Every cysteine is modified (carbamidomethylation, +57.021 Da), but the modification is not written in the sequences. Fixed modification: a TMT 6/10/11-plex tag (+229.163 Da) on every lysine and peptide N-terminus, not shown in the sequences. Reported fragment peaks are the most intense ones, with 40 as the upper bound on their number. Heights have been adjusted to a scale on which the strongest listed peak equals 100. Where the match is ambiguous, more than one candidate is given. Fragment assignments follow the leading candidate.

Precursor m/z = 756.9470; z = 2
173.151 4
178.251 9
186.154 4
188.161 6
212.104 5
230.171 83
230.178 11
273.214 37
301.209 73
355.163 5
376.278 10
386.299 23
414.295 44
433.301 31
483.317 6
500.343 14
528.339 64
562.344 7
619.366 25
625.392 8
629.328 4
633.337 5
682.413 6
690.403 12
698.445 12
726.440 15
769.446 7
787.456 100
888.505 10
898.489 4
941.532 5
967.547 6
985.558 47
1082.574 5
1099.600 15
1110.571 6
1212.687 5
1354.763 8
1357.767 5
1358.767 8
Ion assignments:
* 212.104 = internal-NP
* 230.171 = intact tag
* 273.214 = a1
* 301.209 = b1
* 355.163 = internal-PAGE
* 376.278 = y1
* 386.299 = a2
* 414.295 = b2
* 433.301 = y2
* 500.343 = a3
* 528.339 = b3
* 562.344 = y3
* 619.366 = y4
* 625.392 = b4
* 690.403 = y5
* 698.445 = a5
* 726.440 = b5
* 769.446 = y6-H2O
* 787.456 = y6
* 888.505 = y7
* 967.547 = y8-H2O
* 985.558 = y8
* 1082.574 = y9-NH3
* 1099.600 = y9
* 1212.687 = y10
Possible identities: {"AINPTPAGEGK": "almost certain"}
PTMs: only the fixed ones; Precursor error: +5.4 ppm; Matched intensity: 88%; Bonds covered: 10 of 10

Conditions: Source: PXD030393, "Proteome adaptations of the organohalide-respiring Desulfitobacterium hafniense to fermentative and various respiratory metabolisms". Source species: Desulfitobacterium hafniense DCB-2. Recorded for this sample: strain: DCB-2; material: cells; extract: OFF-Gel peptide fraction; fraction: 07. Proteins were proteolysed with trypsin. Measured on Orbitrap Fusion Lumos (HCD).